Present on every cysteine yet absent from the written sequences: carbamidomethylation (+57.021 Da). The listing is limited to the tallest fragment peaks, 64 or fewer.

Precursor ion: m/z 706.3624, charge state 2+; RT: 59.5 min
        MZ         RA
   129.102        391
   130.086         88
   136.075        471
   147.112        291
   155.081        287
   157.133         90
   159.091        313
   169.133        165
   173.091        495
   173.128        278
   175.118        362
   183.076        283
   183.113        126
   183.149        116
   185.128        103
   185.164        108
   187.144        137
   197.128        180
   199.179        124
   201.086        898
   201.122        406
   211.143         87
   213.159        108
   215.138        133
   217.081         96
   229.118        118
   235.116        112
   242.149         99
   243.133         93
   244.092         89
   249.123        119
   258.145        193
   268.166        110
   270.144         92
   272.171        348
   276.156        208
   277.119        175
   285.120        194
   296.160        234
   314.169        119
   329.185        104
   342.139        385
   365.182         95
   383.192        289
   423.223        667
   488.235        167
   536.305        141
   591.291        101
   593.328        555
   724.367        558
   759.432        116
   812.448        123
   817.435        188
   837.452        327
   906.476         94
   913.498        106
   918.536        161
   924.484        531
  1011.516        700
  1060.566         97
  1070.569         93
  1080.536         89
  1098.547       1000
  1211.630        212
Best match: EALSSSLMGIFEK, firm
PTMs: none
Theoretical neutral mass: 1410.7065 Da
Precursor mass error: +2.7 ppm
Peak annotations: y1-H2O 129.102; y1-NH3 130.086; y1 147.112; internal AL-CO 157.133; a2 173.091; internal LS-CO 173.128; b2-H2O 183.076; internal LS-H2O 183.113; internal AL 185.128; b2 201.086; internal LS 201.122; internal FE-CO 249.123; y2-H2O 258.145; y2 276.156; internal FE 277.119; b3-H2O 296.160; b3 314.169; b4-H2O 383.192; y3 423.223; b5 488.235; y4 536.305; y5 593.328; y6 724.367; y7 837.452; y8-H2O 906.476; y8 924.484; y9 1011.516; y10-H2O 1080.536; y10 1098.547; y11 1211.630

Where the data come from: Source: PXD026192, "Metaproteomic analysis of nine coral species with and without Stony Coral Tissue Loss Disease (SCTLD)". The sample: organism: Meandrina meandrites; material: coral nubbin (tissue with skeleton). Enzyme used for proteolysis: trypsin. Instrument | Orbitrap Fusion Lumos.